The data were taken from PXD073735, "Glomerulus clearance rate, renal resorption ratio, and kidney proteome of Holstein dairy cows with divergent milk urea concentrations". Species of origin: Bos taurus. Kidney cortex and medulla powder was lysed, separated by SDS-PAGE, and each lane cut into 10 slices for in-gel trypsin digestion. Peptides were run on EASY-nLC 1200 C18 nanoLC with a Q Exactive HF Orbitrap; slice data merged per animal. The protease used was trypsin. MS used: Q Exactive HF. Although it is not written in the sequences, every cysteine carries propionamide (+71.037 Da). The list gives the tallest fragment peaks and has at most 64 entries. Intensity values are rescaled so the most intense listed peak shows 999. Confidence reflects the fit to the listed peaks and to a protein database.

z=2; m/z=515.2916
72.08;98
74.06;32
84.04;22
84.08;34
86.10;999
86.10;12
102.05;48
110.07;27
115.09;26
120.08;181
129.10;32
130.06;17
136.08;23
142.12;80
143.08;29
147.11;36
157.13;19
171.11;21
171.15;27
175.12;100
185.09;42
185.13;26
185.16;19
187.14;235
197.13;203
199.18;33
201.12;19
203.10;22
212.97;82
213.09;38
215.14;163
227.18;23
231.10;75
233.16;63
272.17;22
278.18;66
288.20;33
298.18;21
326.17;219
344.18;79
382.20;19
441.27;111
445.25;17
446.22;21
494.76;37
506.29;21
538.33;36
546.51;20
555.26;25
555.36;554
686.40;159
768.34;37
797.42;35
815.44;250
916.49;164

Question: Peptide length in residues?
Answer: It has 9 residues.

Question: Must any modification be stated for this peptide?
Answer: None to report.

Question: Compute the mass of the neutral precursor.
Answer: 1028.569 Da; that is (m/z − 1.00728) times 2.

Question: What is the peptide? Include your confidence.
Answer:
#1 ITEMPGIIR	confident, 99%

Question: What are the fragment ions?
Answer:
| m/z | ion |
|---|---|
| 175.12 | y(1) |
| 288.20 | y(2) |
| 555.36 | y(5) |
| 278.18 | y(5) 2+ |
| 686.40 | y(6) |
| 815.44 | y(7) |
| 916.49 | y(8) |
| 215.14 | b(2) |
| 344.18 | b(3) |
| 538.33 | y(5)-NH3 |
| 797.42 | y(7)-H2O |
| 197.13 | b(2)-H2O |
| 326.17 | b(3)-H2O |
| 187.14 | a(2) |
| 171.11 | int(GI) |
| 199.18 | int(II-CO) |
| 203.10 | int(TE-CO) |
| 213.09 | int(TE-H2O) |
| 227.18 | int(II) |
| 231.10 | int(TE) |
| 74.06 | T immonium |
| 84.04 | E-H2O immonium |
| 86.10 | L/I immonium |
| 102.05 | E immonium |

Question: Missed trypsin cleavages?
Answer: Zero missed sites.

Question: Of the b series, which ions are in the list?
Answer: b2 and b3.

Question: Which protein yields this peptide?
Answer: DnaJ heat shock protein family (Hsp40) member C13 (DNAJC13, A0AAA9SZH0), residues 1553 to 1561.

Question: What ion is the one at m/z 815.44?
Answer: m/z 815.44 = y(7); the last 7 residues (EMPGIIR), charge 1+.